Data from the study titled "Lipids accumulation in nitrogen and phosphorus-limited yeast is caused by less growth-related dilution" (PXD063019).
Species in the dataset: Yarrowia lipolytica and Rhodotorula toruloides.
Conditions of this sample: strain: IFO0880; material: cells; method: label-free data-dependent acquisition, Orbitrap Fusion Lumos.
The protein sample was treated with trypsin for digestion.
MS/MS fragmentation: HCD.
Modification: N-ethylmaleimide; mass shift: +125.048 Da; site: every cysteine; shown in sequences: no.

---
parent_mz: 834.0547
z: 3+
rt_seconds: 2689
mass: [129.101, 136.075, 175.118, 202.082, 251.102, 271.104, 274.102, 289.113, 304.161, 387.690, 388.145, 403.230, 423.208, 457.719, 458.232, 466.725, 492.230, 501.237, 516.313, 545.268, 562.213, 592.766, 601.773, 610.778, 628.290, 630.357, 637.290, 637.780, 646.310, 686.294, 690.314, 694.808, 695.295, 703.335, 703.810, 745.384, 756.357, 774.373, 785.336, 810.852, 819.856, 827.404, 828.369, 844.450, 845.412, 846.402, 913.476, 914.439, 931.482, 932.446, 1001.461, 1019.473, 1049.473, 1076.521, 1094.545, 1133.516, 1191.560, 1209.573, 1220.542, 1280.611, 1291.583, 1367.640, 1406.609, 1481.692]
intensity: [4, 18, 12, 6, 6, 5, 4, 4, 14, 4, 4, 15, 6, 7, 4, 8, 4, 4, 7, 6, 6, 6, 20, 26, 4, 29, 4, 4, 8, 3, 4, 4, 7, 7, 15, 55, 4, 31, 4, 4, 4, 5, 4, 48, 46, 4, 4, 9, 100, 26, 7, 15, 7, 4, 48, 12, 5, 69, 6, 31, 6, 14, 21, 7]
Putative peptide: KGGNTSTGAASSNSADYSVDNLVER (confidence 0.99)
Calculated mass: 2499.1474 Da | Bond coverage: 20 of 24 | Order not fixed by the main ion series: K1-T5
Marked peaks:
175.118 → y1
304.161 → y2
403.230 → y3
516.313 → y4
630.357 → y5
745.384 → y6
844.450 → y7
931.482 → y8
1094.545 → y9
1209.573 → y10
1280.611 → y11
1367.640 → y12
1481.692 → y13
828.369 → y15^2
458.232 → b5
545.268 → b6
646.310 → b7
703.335 → b8
774.373 → b9
387.690 → b9^2
845.412 → b10
423.208 → b10^2
932.446 → b11
466.725 → b11^2
1019.473 → b12
1133.516 → b13
1220.542 → b14
610.778 → b14^2
1291.583 → b15
1406.609 → b16
703.810 → b16^2
785.336 → b17^2
1049.473 → b22^2
913.476 → y8-18
1191.560 → y10-18
756.357 → b9-18
827.404 → b10-18
914.439 → b11-18
457.719 → b11-18^2
1001.461 → b12-18
501.237 → b12-18^2
601.773 → b14-18^2
637.290 → b15-18^2
637.780 → b15-17^2
694.808 → b16-18^2
695.295 → b16-17^2
819.856 → b18-18^2
202.082 → int SN
251.102 → int YS
271.104 → int SSN-18
274.102 → int SAD
289.113 → int SSN
388.145 → int NSAD
136.075 → imm Y